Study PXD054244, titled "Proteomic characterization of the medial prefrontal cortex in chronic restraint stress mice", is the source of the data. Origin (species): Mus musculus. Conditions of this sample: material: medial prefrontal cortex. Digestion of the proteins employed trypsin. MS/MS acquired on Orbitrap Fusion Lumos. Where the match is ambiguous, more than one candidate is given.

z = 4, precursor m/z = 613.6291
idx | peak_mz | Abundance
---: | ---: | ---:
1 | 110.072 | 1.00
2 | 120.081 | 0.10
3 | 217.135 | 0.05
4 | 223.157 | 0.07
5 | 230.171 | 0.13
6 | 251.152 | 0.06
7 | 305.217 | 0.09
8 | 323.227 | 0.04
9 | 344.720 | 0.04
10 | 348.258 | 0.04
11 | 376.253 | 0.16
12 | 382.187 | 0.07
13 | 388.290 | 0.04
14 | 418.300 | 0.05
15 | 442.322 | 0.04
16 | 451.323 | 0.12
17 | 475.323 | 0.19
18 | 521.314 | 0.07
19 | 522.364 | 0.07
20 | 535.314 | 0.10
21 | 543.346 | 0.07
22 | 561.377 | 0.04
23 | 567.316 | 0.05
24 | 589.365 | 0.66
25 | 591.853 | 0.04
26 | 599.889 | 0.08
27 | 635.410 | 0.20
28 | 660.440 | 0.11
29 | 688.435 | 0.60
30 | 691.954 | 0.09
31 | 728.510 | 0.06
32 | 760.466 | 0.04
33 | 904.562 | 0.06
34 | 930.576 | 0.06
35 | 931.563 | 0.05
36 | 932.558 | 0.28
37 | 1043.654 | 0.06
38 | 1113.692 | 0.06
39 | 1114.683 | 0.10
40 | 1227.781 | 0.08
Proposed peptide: (tmtpro)-AVNVPFHLALSDK(tmtpro)K(tmtpro) (confidence 99%)
Mods: a TMTpro tag on the N-terminus, a TMTpro tag on K13 and a TMTpro tag on K14; Theoretical neutral mass: 2450.4831 Da; Precursor error: +1.7 ppm; Matched intensity: 80%; Bonds covered: 11 of 13; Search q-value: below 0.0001; Protein's organism: Mus musculus; Residues whose order the peaks leave open: P5-F6, S11-D12
Annotated peaks:
  110.072 imm(H)
  589.365 b3
  688.435 b4
  932.558 b6
  635.410 y6^2+
  475.323 b2
  376.253 b1
  451.323 y1
  660.440 a4
  120.081 imm(F)
  535.314 b7^2+
  305.217 tag ion
  691.954 y7^2+
  599.889 y5^2+
  223.157 int. HL-CO
  543.346 y4^2+
  382.187 int. PFH
  251.152 int. HL
  904.562 a6
  442.322 y2^2+
  561.377 a3
  591.853 b8^2+
  348.258 a1